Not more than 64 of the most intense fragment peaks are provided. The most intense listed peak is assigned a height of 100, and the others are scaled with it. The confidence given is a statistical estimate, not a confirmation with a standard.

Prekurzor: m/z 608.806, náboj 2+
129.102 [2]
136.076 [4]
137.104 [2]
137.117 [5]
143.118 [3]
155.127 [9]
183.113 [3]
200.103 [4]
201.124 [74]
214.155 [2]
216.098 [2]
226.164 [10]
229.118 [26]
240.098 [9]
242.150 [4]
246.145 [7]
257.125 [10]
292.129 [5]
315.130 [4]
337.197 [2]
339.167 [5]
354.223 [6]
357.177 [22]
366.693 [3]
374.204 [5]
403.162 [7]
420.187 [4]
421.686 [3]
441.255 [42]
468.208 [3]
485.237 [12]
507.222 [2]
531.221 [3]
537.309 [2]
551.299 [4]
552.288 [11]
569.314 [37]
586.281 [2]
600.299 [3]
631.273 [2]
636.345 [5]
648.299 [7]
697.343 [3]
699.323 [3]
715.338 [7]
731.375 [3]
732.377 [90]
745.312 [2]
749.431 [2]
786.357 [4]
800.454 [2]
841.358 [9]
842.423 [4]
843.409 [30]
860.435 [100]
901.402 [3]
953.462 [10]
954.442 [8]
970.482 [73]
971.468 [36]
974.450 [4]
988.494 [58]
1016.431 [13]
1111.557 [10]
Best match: DLQQYQSQAK[+8.0142]
Confidence: almost certain
Formula: C45[13C]6H81N13[15N]2O19 | Monoisotopic mass: 1215.5975 Da | Intensity explained: 84% | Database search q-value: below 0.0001 | Protein: Vesicle-trafficking protein SEC22b (SEC22B, O75396)
Labelled peaks: 136.076 imm Y, 137.117 y1-H2O, 155.127 y1, 200.103 internal-QA, 201.124 a2, 214.155 internal-LQ-CO, 216.098 internal-QS, 226.164 y2, 229.118 b2, 242.150 internal-LQ, 257.125 internal-QQ, 292.129 internal-QY, 337.197 y3-NH3, 339.167 b3-H2O, 354.223 y3, 357.177 b3, 366.693 y6++, 420.187 internal-QQY, 441.255 y4, 468.208 b4-NH3, 485.237 b4, 507.222 internal-QYQS, 551.299 y9++, 552.288 y5-NH3, 569.314 y5, 600.299 precursor-NH3++, 631.273 b5-NH3, 648.299 b5, 732.377 y6, 842.423 y7-H2O, 843.409 y7-NH3, 860.435 y7, 970.482 y8-H2O, 971.468 y8-NH3, 988.494 y8

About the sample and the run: Species: Homo sapiens. Experimental condition: strain: Jurkat T cells with heavy-labelled Raji B cells; material: PD-1-OST affinity-purified complexes from cell lysate; extract: Strep-Tactin affinity purification. Protease for the digest: trypsin. Note that the instrument was Orbitrap Fusion Lumos. Multiply charged fragments may be listed at their singly charged m/z, since the data were charge-deconvoluted.